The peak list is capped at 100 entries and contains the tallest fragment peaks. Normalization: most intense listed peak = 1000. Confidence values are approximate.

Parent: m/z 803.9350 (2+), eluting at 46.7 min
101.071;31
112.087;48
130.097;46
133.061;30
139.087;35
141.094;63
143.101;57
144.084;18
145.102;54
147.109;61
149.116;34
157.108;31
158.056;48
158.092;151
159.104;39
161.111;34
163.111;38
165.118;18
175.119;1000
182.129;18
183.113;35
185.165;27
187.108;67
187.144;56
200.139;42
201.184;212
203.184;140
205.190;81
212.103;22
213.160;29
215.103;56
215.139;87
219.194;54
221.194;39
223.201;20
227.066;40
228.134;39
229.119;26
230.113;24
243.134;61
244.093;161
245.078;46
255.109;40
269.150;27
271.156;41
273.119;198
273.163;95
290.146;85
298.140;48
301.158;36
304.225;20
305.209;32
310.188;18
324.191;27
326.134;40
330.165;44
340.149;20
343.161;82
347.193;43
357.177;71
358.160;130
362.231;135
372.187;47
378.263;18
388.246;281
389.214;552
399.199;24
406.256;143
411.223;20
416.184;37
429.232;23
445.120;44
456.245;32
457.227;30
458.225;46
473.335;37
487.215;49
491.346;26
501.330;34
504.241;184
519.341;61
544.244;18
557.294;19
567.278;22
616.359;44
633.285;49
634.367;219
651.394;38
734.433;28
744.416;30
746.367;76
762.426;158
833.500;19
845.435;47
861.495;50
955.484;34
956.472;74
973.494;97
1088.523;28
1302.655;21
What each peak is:
175.119  y1 +R
290.146  y2 +D
389.214  y3 +V
504.241  y4 +D
633.285  y5 +E
746.367  y6 +L
845.435  y7 +V
973.494  y8 +Q
1088.523  y9 +D
406.256  b1 +[+304.2054]-T
519.341  b2 +L
634.367  b3 +D
762.426  b4 +Q
861.495  b5 +V
157.108  y1-H2O
158.092  y1-NH3
273.119  y2-NH3
372.187  y3-NH3
487.215  y4-NH3
955.484  y8-H2O
956.472  y8-NH3
501.330  b2-H2O
616.359  b3-H2O
744.416  b4-H2O
378.263  a1
491.346  a2
734.433  a4
833.500  a5
185.165  internal VL-CO
187.108  internal DV-CO
200.139  internal QV-CO
213.160  internal VL
215.103  internal DV
215.139  internal LE-CO
227.066  internal ED-H2O
228.134  internal QV
229.119  internal LD
243.134  internal LE
244.093  internal DQ
245.078  internal ED
340.149  internal LED-H2O
343.161  internal DQV
357.177  internal LDQ
358.160  internal LED
456.245  internal LDQV
457.227  internal VLED
101.071  imm Q
112.087  imm R-NH3
305.209  tag ion
Plausible peptides: {"[+304.2054]-TLDQVLEDVDR": "secure, 99%"}
Modified residues: an iTRAQ 8-plex tag on the N-terminus
Chemical formula: C61[13C]7H115N18[15N]O25
Calculated monoisotopic mass: 1605.8517 Da
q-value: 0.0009
Order not fixed by the main ion series: none

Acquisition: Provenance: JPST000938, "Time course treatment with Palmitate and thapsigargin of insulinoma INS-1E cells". Sample species: Rattus rattus. Rat INS-1E insulinoma cells were treated with palmitate or thapsigargin over a time course (0, 4, 16, 24 h) in biological duplicate, each set labelled with iTRAQ 8-plex. The study maps the beta-cell proteome response to lipotoxicity and ER stress. Experimental condition: material: INS-1E insulinoma cells; strain: INS-1E. The proteins had been digested by trypsin. Run on LTQ Orbitrap Velos, fragmented with HCD.